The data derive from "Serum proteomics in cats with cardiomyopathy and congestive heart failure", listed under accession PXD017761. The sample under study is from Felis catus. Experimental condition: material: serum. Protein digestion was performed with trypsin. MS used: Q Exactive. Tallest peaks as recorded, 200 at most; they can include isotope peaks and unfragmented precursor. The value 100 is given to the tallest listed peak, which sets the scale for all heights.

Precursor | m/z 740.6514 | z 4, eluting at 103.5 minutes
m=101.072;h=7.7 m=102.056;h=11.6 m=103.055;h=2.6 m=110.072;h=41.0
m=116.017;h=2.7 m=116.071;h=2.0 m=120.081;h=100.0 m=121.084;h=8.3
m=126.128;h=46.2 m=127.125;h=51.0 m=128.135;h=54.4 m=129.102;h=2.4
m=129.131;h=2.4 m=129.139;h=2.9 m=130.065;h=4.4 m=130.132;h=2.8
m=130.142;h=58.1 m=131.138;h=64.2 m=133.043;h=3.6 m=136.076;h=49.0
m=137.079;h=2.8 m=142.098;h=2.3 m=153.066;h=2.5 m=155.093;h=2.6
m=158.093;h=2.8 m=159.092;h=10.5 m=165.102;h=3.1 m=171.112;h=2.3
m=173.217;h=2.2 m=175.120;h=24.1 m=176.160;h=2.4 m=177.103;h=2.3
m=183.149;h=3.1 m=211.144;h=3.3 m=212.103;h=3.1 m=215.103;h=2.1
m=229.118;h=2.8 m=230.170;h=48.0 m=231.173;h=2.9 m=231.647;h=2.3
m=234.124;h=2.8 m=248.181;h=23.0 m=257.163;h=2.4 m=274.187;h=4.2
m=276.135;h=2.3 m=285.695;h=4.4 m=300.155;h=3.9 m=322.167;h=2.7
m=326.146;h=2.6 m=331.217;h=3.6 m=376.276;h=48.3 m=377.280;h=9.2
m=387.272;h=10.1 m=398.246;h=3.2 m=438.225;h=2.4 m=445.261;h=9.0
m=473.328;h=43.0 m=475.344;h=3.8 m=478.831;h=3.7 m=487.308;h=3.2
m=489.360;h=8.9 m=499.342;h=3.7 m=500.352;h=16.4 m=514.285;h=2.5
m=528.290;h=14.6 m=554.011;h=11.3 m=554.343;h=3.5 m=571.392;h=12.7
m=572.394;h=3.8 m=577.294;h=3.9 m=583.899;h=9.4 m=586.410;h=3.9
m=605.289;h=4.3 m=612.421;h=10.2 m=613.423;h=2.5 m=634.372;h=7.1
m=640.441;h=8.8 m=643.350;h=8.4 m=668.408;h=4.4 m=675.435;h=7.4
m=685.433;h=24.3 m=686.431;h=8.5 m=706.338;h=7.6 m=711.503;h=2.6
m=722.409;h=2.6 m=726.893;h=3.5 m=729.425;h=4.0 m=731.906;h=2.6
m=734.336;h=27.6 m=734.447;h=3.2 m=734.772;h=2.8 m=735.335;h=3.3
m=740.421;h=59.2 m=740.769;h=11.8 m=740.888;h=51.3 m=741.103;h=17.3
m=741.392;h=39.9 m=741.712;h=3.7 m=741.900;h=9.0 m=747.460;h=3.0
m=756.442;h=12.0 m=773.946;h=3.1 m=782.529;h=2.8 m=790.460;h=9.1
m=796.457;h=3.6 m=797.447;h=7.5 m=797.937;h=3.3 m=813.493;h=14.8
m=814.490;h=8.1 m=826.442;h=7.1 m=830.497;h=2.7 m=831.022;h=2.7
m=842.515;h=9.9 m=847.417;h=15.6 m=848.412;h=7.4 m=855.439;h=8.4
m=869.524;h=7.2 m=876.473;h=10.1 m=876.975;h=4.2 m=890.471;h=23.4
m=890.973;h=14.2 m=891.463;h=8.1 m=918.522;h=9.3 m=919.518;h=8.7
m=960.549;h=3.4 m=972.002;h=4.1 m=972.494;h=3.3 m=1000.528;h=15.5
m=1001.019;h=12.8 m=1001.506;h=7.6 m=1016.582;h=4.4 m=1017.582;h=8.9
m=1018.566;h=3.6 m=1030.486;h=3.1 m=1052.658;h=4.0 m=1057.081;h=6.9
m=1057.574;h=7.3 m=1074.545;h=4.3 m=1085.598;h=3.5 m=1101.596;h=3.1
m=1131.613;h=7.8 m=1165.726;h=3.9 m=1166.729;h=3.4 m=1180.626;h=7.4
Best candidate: (+229.16)-TNC(+57.02)ELFEK(+229.16)LGEYGFQNALLVR
P(correct): 0.99
Modifications: a TMT 6/10/11-plex tag on the N-terminus, carbamidomethylation on C3 and a TMT 6/10/11-plex tag on K8 | Molecular formula: C128[13C]8H213N31[15N]2O38S | Mass error: +2.9 ppm | Matched intensity: 52% | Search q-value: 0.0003 | Protein: Albumin (ALB, P49064) | Precursor neutral mass: 2958.576 Da | Residues the ladder does not order: F6-L9, G10-E11
Peak assignments: 101.07 [immonium Q] | 102.06 [immonium E] | 120.08 [immonium F] | 121.08 [immonium F isotope] | 126.13 [reporter ion] | 127.13 [reporter ion] | 128.14 [reporter ion] | 129.13 [reporter ion] | 129.14 [reporter ion] | 130.13 [reporter ion] | 130.14 [reporter ion] | 131.14 [reporter ion] | 133.04 [immonium C(cam)] | 136.08 [immonium Y] | 137.08 [immonium Y isotope] | 158.09 [y1-NH3] | 171.11 [LG internal] | 175.12 [y1] | 230.17 [whole tag] | 231.17 [whole tag isotope] | 257.16 [y2-NH3] | 274.19 [y2] | 276.14 [FQ internal] | 300.16 [LGE internal] | 331.22 [b1] | 387.27 [y3] | 445.26 [b2] | 487.31 [EK(+229.16) internal] | 500.35 [y4] | 571.39 [y5] | 572.39 [y5 isotope] | 577.29 [a3] | 605.29 [b3] | 634.37 [FEK(+229.16) internal] | 668.41 [y6-NH3] | 685.43 [y6] | 686.43 [y6 isotope] | 706.34 [a4] | 734.34 [b4] | 735.34 [b4 isotope] | 747.46 [LFEK(+229.16) internal] | 796.46 [y7-NH3] | 797.45 [b9++] | 813.49 [y7] | 814.49 [y7 isotope] | 847.42 [b5] | 890.47 [b11++] | 890.97 [b11++ isotope] | 960.55 [y8] | 972.00 [b12++] | 1017.58 [y9] | 1057.08 [y16++] | 1057.57 [y16++ isotope]